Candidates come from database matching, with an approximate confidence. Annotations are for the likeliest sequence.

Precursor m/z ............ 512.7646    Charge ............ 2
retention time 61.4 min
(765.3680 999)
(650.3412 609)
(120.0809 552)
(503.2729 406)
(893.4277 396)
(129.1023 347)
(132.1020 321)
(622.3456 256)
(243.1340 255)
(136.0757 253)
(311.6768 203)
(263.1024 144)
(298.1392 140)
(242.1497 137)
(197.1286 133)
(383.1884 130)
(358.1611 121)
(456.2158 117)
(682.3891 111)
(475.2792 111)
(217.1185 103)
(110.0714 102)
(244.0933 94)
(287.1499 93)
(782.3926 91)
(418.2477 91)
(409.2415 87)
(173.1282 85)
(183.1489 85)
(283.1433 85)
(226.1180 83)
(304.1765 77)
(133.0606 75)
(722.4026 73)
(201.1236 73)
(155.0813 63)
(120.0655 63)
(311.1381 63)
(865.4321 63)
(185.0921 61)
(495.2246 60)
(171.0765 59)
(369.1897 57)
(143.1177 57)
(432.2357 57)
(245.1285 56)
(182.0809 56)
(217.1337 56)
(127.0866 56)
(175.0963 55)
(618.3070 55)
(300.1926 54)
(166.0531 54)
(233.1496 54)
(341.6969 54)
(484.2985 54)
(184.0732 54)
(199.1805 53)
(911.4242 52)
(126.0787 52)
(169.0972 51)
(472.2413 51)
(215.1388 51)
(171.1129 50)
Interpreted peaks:
m/z 132.1020: y1 +L
m/z 304.1765: b2 +FR
m/z 432.2357: b4 +AG
m/z 503.2729: b5 +A
m/z 650.3412: b6 +F
m/z 765.3680: b7 +D
m/z 383.1884: b7++
m/z 893.4277: b8 +Q
m/z 242.1497: y2-H2O
m/z 243.1340: y2-NH3
m/z 358.1611: y3-NH3
m/z 287.1499: b2-NH3
m/z 475.2792: a5
m/z 622.3456: a6
m/z 865.4321: a8
m/z 244.0933: int DQ
m/z 263.1024: int FD
m/z 120.0809: imm F
Call: FRAGAFDQL - 0.95
Molecular formula: C47H69N13O13
Error: +0.8 ppm
Cleavages seen: 6 of 8
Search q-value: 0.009
Precursor neutral mass: 1023.515 Da
Order taken from the database: F1-R2, A3-G4

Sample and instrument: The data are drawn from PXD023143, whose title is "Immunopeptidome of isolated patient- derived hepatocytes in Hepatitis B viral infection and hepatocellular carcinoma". The sample was sourced from Homo sapiens. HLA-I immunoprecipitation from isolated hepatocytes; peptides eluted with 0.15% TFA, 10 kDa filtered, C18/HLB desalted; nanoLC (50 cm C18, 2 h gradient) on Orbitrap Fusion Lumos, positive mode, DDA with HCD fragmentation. Sample conditions: extract: HLA-I bound peptides (immunoprecipitation). There was no protease digestion in this experiment. Which instrument and fragmentation? Orbitrap Fusion Lumos and HCD.